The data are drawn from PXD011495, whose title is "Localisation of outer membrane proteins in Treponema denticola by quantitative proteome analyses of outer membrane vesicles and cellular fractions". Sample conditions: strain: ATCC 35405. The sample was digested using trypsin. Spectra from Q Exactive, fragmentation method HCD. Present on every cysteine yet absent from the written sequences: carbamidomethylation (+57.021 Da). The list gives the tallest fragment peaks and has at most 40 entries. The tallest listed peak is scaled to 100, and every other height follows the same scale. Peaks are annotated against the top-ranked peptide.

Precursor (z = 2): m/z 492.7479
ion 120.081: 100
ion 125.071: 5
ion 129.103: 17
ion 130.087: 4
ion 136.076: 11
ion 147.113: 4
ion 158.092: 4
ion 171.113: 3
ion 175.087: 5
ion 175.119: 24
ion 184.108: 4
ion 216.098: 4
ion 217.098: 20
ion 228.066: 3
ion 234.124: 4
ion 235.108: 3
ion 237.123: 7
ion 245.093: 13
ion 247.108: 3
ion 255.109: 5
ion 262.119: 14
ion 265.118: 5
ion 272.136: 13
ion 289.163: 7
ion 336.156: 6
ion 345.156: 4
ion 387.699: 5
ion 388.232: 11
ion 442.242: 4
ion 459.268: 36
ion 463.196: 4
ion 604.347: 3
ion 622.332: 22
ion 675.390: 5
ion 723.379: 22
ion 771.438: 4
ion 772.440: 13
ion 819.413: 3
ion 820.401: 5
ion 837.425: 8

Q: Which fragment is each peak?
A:
120.08 → imm. F
136.08 → imm. Y
158.09 → y1-NH3
171.11 → internal-AV
175.12 → y1
216.10 → internal-NT
234.12 → a2
235.11 → internal-YA
237.12 → internal-TY-CO
245.09 → b2-NH3
247.11 → internal-TY-H2O
262.12 → b2
265.12 → internal-TY
272.14 → y2-NH3
289.16 → y2
336.16 → internal-TYA
345.16 → b3-H2O
388.23 → y3
442.24 → y4-NH3
459.27 → y4
622.33 → y5
723.38 → y6
819.41 → y7-H2O
820.40 → y7-NH3
837.43 → y7

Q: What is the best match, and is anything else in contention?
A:
#1 FNTYAVNR, probability 99%

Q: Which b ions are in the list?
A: b2.

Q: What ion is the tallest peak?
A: m/z 120.081 = imm. F; the immonium ion of phenylalanine.